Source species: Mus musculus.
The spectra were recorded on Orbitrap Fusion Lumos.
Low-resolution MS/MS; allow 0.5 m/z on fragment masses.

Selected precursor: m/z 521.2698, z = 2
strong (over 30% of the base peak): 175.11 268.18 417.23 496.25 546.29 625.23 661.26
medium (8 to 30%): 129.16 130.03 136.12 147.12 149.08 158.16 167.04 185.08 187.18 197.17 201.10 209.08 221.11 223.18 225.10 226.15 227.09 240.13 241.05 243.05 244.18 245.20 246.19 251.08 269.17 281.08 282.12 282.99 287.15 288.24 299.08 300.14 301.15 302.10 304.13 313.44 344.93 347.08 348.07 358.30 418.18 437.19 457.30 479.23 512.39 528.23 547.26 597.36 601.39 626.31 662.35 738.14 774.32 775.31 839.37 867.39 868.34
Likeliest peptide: (-17.03)-QRIDELER (prob. 99%)
Mods: ammonia loss on the N-terminus | Monoisotopic mass: 1040.5251 Da | Share of listed intensity explained: 50% | Bonds covered: 6 of 7 | Protein: IQ motif and SEC7 domain-containing protein 3 (Iqsec3, Q3TES0) | Residues: 34-41 | Measured neutral mass: 1040.525 Da | Order taken from the database: Q1-R2
Annotation: y1 at 175.11 | y2 at 304.13 | y3 at 417.23 | y4 at 546.29 | y5 at 661.26 | y6 at 774.32 | b2 at 268.18 | b4 at 496.25 | b5 at 625.23 | b7 at 867.39 | y2-NH3 at 287.15 | y4-H2O at 528.23 | b2-NH3 at 251.08 | b4-NH3 at 479.23 | a2 at 240.13 | prec-H2O++ at 512.39 | y3 isotope at 418.18 | y4 isotope at 547.26 | b5 isotope at 626.31 | y5 isotope at 662.35 | y6 isotope at 775.31 | b7 isotope at 868.34